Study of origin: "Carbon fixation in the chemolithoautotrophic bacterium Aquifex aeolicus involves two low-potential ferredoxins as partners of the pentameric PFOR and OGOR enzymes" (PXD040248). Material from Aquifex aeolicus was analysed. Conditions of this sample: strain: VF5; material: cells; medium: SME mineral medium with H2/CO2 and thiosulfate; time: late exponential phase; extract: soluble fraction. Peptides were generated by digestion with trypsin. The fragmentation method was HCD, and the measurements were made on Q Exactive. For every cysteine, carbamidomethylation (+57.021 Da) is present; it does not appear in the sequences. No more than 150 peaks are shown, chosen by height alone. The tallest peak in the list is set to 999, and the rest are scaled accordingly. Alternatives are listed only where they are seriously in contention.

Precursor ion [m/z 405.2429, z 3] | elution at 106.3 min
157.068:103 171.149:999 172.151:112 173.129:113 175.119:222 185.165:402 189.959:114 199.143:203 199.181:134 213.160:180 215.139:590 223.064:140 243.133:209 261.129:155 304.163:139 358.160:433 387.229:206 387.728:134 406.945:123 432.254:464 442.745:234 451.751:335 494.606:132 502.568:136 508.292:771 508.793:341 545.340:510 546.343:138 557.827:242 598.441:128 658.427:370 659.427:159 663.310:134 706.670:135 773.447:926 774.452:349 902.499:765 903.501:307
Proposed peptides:
1. VVLEDLLKER	0.99
Precursor error: -0.8 ppm
Intensity explained: 86%
Cleavages seen: 9 of 9
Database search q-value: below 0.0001
From protein: Alkyl hydroperoxide reductase C (ahpC1, O66779)
Taxon: Aquifex aeolicus
Neutral mass: 1212.707 Da
Residues whose order the peaks leave open: none
Peak assignments: y1 at 175.119 | y2 at 304.163 | y3 at 432.254 | y4 at 545.340 | y5 at 658.427 | y6 at 773.447 | y6²⁺ at 387.229 | y7 at 902.499 | y7²⁺ at 451.751 | y8²⁺ at 508.292 | y9²⁺ at 557.827 | b2 at 199.143 | y7-H2O²⁺ at 442.745 | a2 at 171.149 | internal VL-CO at 185.165 | internal VL at 213.160 | internal LE-CO at 215.139 | internal LE at 243.133 | internal LED at 358.160 | a2 M+1 at 172.151 | y6²⁺ M+1 at 387.728 | y8²⁺ M+1 at 508.793 | y4 M+1 at 546.343 | y5 M+1 at 659.427 | y6 M+1 at 774.452 | y7 M+1 at 903.501